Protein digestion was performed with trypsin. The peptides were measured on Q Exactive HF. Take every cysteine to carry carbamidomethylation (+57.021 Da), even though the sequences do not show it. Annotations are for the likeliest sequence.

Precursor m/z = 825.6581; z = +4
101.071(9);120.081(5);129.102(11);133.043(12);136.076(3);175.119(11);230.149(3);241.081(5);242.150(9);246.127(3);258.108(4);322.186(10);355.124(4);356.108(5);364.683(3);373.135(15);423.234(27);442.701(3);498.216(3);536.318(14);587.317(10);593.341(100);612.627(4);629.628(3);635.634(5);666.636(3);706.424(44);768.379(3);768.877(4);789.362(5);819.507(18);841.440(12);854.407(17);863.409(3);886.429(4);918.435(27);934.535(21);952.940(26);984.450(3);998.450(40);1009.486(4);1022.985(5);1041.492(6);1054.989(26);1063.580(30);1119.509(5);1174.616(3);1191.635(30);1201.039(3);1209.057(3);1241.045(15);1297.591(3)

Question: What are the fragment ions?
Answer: [(175.12, "y1 +R"), (322.19, "y2 +F"), (423.23, "y3 +T"), (536.32, "y4 +L"), (593.34, "y5 +G"), (706.42, "y6 +L"), (819.51, "y7 +L"), (934.54, "y8 +D"), (1063.58, "y9 +E"), (1191.64, "y10 +Q"), (230.15, "b2 +KT"), (364.68, "b7++"), (841.44, "b8 +L"), (768.38, "b14++"), (854.41, "b16++ +GD"), (918.44, "b17++ +Q"), (612.63, "b17+++"), (998.45, "b18++ +C"), (1054.99, "b19++ +I"), (789.36, "b21+++ +QE"), (1241.05, "b22++ +D"), (1297.59, "b23++ +L"), (1174.62, "y10-NH3"), (587.32, "y10-H2O++"), (242.15, "int(IQ)"), (258.11, "int(QE)"), (355.12, "int(QED-H2O)"), (373.14, "int(QED)"), (101.07, "imm(Q)"), (120.08, "imm(F)"), (133.04, "imm(C(cam))"), (768.88, "b14++ isotope")]

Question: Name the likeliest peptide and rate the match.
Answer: KTPSQEGLPLEHM[+15.9949]AGDQCIQEDLLGLTFR - 99%

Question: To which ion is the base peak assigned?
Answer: The ion y5 gives the peak at m/z 593.341; it corresponds to the last 5 residues (GLTFR), charge 1+.

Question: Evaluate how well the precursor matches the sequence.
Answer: The calculated m/z comes out at 825.6563, for an error of +2.1 ppm.

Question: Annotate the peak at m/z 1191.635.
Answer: The peak at m/z 1191.635 is y10: the last 10 residues (QEDLLGLTFR), charge 1+.